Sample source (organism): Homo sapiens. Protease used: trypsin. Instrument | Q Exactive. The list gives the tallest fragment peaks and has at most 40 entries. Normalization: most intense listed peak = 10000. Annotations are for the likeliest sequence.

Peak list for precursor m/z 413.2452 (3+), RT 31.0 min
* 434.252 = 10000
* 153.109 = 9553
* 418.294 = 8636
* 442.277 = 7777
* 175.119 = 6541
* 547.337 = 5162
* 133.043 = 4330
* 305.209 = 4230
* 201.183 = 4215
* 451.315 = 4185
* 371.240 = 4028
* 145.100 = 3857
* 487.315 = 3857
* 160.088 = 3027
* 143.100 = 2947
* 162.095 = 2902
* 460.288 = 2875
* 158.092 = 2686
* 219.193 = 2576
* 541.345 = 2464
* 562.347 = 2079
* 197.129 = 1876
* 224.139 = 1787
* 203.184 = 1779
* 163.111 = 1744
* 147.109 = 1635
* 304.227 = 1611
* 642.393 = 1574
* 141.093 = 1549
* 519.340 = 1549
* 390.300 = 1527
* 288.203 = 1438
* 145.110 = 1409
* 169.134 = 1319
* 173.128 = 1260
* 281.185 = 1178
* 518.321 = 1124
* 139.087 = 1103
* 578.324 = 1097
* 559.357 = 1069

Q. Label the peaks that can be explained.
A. 175.12 [y1 +R], 288.20 [y2 +L], 460.29 [y4 +AT], 559.36 [y5 +V], 418.29 [b1 +[iTRAQ8plex]-L], 578.32 [b2 +C[Carbamidomethyl]], 158.09 [y1-NH3], 371.24 [y3-H2O], 442.28 [y4-H2O], 541.35 [y5-H2O], 642.39 [y6-H2O], 390.30 [a1], 133.04 [immonium C(cam)]

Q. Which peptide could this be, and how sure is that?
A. [iTRAQ8plex]-LC[Carbamidomethyl]TVATLR (99%)

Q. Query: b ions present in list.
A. b1 and b2.

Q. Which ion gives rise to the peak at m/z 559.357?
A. m/z 559.357 is due to y5, that is, the last 5 residues (VATLR), charge 1+.

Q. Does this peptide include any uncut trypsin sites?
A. The peptide contains none.

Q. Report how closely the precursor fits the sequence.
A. m/z (calc) = 413.2462; error = -2.4 ppm.